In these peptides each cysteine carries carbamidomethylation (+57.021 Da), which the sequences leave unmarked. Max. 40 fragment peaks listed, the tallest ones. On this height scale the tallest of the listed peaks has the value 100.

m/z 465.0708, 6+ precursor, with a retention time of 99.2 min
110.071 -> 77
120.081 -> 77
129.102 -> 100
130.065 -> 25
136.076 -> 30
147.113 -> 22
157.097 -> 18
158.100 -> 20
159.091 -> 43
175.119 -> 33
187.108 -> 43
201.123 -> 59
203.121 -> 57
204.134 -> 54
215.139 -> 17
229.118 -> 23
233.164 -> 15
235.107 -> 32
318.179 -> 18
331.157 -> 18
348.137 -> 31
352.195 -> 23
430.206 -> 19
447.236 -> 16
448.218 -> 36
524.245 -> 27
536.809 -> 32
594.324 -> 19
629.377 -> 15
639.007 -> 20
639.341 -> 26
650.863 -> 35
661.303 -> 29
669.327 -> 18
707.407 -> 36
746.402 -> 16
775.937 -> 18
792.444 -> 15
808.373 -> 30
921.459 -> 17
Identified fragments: y1 (175.119) | y6 (746.402) | y9++ (536.809) | y10++ (594.324) | y11++ (650.863) | y12++ (707.407) | y13++ (775.937) | y16+++ (639.007) | b2 (157.097) | a2 (129.102) | imm H (110.071) | imm Y (136.076) | imm W (159.091) | y16+++ isotope (639.341)
Candidates, best first:
1) GVDGQWDLSNYHLLDLGRPHHSIR (90%)
Modifications: none
Molecular formula: C123H185N39O36
Mass error: -1.2 ppm
Intensity explained: 40%
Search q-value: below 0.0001
Protein match: C-Jun-amino-terminal kinase-interacting protein 4 (Spag9, Q58A65)
Protein's organism: Mus musculus

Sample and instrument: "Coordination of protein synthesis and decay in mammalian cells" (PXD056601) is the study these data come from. Source organism: Mus musculus. The protease here was trypsin. Spectra were acquired by HCD fragmentation; the instrument was Orbitrap Exploris 480.